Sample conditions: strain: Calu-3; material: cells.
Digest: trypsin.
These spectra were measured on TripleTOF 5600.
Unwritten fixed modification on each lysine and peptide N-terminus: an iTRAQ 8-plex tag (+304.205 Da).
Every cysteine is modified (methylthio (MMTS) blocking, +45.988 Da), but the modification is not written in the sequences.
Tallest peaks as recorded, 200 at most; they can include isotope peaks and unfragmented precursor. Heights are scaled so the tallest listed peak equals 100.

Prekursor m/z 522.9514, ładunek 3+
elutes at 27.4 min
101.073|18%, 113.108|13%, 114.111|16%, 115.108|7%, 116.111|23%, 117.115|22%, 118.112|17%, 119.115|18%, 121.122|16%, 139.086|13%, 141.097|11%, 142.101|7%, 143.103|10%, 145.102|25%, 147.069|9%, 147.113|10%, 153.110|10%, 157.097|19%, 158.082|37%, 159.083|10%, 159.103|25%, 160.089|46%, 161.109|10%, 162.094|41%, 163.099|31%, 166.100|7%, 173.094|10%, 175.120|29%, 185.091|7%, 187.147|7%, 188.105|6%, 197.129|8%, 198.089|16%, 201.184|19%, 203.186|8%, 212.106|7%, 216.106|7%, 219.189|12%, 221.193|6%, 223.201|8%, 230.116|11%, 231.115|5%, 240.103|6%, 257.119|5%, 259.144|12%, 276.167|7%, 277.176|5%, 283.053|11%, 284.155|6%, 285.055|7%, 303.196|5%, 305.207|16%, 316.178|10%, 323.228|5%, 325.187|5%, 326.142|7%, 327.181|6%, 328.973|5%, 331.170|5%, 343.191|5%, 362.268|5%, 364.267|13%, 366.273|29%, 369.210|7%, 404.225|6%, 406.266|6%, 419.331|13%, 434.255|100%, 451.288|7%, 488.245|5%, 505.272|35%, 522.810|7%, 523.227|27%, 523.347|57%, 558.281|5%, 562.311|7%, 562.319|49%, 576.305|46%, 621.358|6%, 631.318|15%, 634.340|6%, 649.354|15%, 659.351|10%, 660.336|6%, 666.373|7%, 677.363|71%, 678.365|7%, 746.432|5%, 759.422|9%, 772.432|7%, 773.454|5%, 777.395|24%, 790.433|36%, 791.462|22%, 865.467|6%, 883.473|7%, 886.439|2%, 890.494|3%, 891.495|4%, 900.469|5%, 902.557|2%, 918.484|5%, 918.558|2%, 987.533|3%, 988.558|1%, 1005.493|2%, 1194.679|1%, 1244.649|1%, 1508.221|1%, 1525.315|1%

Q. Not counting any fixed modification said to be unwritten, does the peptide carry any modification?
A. No, there is none to report.

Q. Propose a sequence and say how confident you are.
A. EQSQLTATQTR (99%)

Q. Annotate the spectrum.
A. 113.108 reporter ion; 114.111 reporter ion; 115.108 reporter ion; 116.111 reporter ion; 117.115 reporter ion; 118.112 reporter ion; 119.115 reporter ion; 121.122 reporter ion; 175.120 y1; 259.144 y2-NH3; 276.167 y2; 404.225 y3; 406.266 a1; 434.255 b1; 488.245 y4-NH3; 505.272 y4; 562.311 b2; 576.305 y5; 621.358 a3; 649.354 b3; 659.351 y6-H2O; 660.336 y6-NH3; 677.363 y6; 678.365 y6 M+1; 772.432 y7-H2O; 777.395 b4; 790.433 y7; 890.494 b5; 918.484 y8; 987.533 y9-H2O

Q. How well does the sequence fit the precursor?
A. The error is +0.5 ppm relative to the theoretical m/z of 522.9511.

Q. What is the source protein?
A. Pre-mRNA-processing-splicing factor 8 (PRPF8, Q6P2Q9), residues 2035 to 2045.